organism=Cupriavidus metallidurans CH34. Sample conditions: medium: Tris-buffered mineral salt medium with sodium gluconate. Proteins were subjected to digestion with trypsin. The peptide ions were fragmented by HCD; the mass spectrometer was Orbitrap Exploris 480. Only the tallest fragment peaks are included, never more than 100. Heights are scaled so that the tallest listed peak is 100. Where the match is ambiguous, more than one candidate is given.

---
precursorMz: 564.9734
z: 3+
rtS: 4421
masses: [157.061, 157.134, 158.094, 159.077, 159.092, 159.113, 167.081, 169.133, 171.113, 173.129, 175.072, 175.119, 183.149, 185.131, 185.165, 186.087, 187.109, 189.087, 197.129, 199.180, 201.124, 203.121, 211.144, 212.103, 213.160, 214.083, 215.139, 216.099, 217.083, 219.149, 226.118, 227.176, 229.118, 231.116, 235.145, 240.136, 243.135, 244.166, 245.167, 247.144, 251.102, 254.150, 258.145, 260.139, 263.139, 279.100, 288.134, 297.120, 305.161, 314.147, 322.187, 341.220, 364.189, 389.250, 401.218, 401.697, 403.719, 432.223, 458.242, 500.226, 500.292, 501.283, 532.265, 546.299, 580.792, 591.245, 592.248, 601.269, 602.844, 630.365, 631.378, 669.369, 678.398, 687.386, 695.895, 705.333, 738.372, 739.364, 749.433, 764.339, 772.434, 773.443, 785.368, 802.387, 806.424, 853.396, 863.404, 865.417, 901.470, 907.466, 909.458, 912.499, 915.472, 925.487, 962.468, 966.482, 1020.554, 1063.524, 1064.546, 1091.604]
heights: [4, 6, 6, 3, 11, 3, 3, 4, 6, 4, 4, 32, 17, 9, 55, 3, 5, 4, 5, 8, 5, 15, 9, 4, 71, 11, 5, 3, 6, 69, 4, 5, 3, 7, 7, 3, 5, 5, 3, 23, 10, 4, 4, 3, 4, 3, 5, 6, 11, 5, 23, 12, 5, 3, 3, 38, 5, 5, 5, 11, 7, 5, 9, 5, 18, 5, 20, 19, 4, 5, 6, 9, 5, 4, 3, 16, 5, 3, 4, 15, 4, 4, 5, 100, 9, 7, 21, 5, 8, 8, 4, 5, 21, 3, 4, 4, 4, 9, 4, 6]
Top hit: SSGASVLALTHS[Dehydrated]GSPLAR
Posterior probability: 20%
Not ruled out: SSGASVLALTHSGS[Dehydrated]PLAR (20%)
Measured neutral mass: 1691.898 Da
Fragment assignments (top candidate):
y1	175.119
b3-H2O	214.083
y7	669.369
y8	806.424
y9	907.466
y1-NH3	158.094
y11	1091.604
y11++	546.299
y8++	403.719
b2	175.072
b2-H2O	157.061
y14-NH3++	687.386
y12++	602.844
y10	1020.554
y14++	695.895